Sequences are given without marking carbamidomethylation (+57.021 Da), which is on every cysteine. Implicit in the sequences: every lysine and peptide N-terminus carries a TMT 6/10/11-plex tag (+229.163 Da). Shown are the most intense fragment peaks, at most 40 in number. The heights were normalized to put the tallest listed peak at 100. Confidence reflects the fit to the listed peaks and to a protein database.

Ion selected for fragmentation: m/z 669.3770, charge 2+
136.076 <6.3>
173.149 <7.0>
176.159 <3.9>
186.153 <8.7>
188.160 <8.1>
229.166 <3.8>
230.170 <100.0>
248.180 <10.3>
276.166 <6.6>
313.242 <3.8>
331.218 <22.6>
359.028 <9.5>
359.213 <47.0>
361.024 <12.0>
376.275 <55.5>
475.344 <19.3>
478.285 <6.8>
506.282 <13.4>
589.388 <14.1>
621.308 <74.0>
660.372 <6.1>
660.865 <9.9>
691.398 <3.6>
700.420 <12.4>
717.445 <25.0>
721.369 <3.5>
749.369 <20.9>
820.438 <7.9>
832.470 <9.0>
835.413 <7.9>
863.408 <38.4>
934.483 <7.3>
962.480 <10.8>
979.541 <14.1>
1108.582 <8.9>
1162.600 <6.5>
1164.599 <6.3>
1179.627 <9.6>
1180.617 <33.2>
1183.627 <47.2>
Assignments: y1+ +K 376.28, y2+ +V 475.34, y3+ +N 589.39, y4+ +Q 717.45, y5+ +D 832.47, y6+ +F 979.54, b1+ +E 359.21, b2+ +F 506.28, b3+ +D 621.31, b4+ +Q 749.37, b5+ +N 863.41, b6+ +V 962.48, y4-NH3+ 700.42, a1+ 331.22, a2+ 478.29, a4+ 721.37, a5+ 835.41, a6+ 934.48, parent-H2O++ 660.37, parent-NH3++ 660.87, intact tag 230.17
Top hit: EFDQNVK
Chance of being right: 99%
Also possible: none found
Molecular formula: C54[13C]8H98N12[15N]2O18; Error: +0.1 ppm; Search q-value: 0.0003; Protein match: Cysteine and histidine-rich domain-containing protein 1 (CHORDC1, Q9UHD1); Position in protein: 275-281; Organism: Homo sapiens; Stretches of unproven order: none

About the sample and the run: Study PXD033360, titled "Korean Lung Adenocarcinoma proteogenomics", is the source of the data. Biological source: Homo sapiens. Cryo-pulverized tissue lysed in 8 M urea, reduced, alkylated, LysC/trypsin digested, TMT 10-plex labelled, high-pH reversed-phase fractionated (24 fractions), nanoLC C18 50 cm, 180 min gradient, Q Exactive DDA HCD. Recorded for this sample: material: lung tissue; clinical group: never-smoker lung adenocarcinoma without EGFR or ALK alteration; extract: tryptic peptides, high-pH reversed-phase fraction, global proteome; fraction: 6. Enzyme: trypsin. Note that the data were acquired on Q Exactive with HCD fragmentation.